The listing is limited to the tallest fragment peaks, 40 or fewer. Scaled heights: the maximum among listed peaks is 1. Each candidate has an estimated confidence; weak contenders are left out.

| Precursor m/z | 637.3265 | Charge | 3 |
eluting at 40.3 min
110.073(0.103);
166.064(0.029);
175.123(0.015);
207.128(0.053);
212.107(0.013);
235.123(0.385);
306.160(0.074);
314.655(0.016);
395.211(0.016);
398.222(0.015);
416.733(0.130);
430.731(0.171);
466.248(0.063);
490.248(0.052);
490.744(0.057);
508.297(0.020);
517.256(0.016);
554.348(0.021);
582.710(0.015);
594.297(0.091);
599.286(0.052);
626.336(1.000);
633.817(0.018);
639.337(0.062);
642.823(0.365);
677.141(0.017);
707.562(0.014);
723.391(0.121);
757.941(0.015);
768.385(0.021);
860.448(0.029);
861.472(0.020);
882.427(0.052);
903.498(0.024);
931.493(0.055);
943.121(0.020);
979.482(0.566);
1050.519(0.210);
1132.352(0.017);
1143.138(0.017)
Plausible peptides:
#1 [Acetyl]-LNKIDPHAPNEMLYGR (prob. 98%)
Intensity explained: 60%
Marked peaks: 110.073 = immonium H | 175.123 = y1 | 207.128 = int PH-CO | 212.107 = int PN | 235.123 = int PH | 306.160 = int PHA | 395.211 = y3 | 430.731 = b7++ | 466.248 = b8++ | 490.248 = y8++ | 508.297 = y4 | 517.256 = y9-NH3++ | 594.297 = y10++ | 633.817 = y11-H2O++ | 639.337 = y5 | 642.823 = y11++ | 768.385 = y6 | 882.427 = y7 | 931.493 = b8 | 979.482 = y8 | 1050.519 = y9

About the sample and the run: Taxonomy: Homo sapiens. Fragmentation was done with HCD.